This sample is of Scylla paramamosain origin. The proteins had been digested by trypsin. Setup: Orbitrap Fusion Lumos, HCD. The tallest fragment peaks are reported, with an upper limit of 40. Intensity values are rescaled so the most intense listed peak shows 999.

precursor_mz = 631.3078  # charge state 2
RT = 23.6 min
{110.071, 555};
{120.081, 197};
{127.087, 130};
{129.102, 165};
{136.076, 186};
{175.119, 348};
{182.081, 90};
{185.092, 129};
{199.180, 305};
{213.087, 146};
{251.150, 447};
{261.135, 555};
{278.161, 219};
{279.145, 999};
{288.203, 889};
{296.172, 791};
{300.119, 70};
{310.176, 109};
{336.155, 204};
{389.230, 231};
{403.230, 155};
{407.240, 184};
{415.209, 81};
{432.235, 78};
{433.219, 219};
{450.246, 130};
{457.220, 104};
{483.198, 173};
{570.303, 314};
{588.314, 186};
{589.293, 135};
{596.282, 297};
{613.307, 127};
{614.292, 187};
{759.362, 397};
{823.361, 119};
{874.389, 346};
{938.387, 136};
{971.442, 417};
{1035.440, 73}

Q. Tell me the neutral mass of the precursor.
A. 1260.601 Da, i.e. (m/z − 1.00728) × 2.

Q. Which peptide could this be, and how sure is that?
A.
- LIPDSM(+15.99)ADDIR, almost certain

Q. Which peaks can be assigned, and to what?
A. y1 (175.119), y2 (288.203), y3 (403.230), y5 (589.293), y7 (823.361), y8 (938.387), y9 (1035.440), y7-CH4SO (759.362), y8-CH4SO (874.389), y9-CH4SO (971.442), a2 (199.180), int PDS (300.119)